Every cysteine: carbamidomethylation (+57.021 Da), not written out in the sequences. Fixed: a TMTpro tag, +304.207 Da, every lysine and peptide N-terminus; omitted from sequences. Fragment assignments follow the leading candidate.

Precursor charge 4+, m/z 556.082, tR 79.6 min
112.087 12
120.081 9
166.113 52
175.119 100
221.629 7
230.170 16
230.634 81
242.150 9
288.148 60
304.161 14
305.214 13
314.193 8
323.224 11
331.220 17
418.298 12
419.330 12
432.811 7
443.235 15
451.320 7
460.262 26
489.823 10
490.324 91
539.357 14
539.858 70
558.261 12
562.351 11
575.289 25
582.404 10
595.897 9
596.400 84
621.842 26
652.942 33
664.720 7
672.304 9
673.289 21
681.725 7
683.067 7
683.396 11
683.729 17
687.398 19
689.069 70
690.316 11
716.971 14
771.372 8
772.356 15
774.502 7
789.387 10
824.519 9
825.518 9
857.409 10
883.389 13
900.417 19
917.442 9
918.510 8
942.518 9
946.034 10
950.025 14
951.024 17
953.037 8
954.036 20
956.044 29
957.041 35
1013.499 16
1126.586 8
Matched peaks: no ion series assigned
Leading candidate: not identified
Observed mass: 2220.299 Da

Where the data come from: Source organism: Homo sapiens. Peptides were generated by digestion with trypsin. Spectra were recorded on Orbitrap Exploris 480 using HCD fragmentation.